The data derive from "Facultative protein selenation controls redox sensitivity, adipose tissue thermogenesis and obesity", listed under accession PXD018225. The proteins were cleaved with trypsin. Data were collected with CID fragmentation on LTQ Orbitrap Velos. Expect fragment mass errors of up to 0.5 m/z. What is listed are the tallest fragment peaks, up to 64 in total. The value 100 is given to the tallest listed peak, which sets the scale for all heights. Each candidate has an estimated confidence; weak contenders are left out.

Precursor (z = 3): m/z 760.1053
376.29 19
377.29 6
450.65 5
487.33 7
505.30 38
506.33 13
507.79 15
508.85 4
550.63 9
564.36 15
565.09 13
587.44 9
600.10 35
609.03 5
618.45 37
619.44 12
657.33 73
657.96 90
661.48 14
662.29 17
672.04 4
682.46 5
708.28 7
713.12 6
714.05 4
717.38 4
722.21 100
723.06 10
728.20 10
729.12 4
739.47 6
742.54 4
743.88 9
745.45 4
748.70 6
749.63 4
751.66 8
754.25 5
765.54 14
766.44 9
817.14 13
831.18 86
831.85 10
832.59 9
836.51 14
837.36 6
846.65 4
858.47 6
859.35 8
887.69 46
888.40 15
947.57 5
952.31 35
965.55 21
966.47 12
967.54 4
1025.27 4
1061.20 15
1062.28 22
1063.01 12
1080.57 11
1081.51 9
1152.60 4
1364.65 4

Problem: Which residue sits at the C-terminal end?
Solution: The residue is lysine (K).

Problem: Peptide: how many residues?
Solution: Residues: 14.

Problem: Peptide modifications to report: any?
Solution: Yes, the following: a TMT 6/10/11-plex tag on the N-terminus, a TMT 6/10/11-plex tag on K1 and a TMT 6/10/11-plex tag on K14.

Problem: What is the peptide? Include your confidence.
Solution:
#1 (+229.16)-K(+229.16)PSENLADEAFLEK(+229.16) (very strong, 99%)

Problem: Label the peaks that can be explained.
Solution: 376.29 y1+, 505.30 y2+, 618.45 y3+, 765.54 y4+, 836.51 y5+, 965.55 y6+, 1080.57 y7+, 846.65 y13++, 587.44 b1+, 507.79 b5++, 564.36 b6++, 600.10 b7++, 657.33 b8++, 722.21 b9++, 831.18 b11++, 887.69 b12++, 952.31 b13++, 487.33 y2-H2O+, 947.57 y6-H2O+, 745.45 y11-H2O++, 377.29 y1+ M+1, 506.33 y2+ M+1, 619.44 y3+ M+1, 766.44 y4+ M+1, 837.36 y5+ M+1, 966.47 y6+ M+1, 1081.51 y7+ M+1

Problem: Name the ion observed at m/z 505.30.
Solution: The annotation at m/z 505.30 is y2+, which stands for the last 2 residues (EK), charge 1+.

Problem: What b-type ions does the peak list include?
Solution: b1, b5, b6, b7, b8, b9, b11, b12 and b13.